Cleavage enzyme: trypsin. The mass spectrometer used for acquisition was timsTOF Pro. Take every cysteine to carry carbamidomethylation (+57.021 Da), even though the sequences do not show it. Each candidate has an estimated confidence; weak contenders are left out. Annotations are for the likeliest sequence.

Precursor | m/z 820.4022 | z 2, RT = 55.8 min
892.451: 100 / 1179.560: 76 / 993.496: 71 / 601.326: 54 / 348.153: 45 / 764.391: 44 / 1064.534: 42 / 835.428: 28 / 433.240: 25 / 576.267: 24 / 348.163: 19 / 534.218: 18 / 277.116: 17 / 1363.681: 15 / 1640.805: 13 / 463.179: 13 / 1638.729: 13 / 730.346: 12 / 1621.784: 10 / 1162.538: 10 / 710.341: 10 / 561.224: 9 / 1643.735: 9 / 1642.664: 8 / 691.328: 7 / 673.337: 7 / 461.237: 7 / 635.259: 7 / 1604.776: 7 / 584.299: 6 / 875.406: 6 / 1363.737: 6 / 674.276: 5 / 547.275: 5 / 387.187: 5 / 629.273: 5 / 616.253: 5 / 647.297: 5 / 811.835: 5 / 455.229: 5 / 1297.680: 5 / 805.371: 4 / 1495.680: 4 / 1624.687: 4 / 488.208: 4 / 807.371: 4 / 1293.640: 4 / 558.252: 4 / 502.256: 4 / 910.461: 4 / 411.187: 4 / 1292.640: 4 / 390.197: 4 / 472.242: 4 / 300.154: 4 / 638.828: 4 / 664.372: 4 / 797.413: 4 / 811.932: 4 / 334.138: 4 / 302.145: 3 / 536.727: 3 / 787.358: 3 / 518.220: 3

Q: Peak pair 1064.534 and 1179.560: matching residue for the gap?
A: With a residue mass of 115.027, aspartate (D) matches the gap of 115.026.

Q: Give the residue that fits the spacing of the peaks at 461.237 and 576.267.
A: Here the gap is 115.030, a match for aspartate (D) with its residue mass of 115.027.

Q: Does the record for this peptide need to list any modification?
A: The answer is no.

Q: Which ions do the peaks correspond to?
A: 277.116 is b2+ | 300.154 is internal-AID | 348.153 is b3+ | 433.240 is a4+ | 461.237 is b4+ | 558.252 is b5-H2O+ | 576.267 is b5+ | 584.299 is y5-NH3+ | 601.326 is y5+ | 647.297 is b6+ | 673.337 is y13-H2O++ | 730.346 is b7-H2O+ | 764.391 is y6+ | 787.358 is b8-H2O+ | 805.371 is b8+ | 835.428 is y7+ | 892.451 is y8+ | 993.496 is y9+ | 1064.534 is y10+ | 1162.538 is y11-NH3+ | 1179.560 is y11+ | 1292.640 is y12+ | 1293.640 is y12+ 13C | 1363.681 is y13+

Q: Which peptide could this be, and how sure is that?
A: FEAIDATGAYPVTER (0.99)

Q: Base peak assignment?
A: The peak at m/z 892.451 is y8+: the last 8 residues (GAYPVTER), charge 1+.

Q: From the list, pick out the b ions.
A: b2, b3, b4, b5, b6 and b8.

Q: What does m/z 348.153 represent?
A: The peak at m/z 348.153 is assigned to b3+, which represents the first 3 residues (FEA), charge 1+.

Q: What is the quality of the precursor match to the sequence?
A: Theory gives m/z 820.4018; the error is then +0.5 ppm.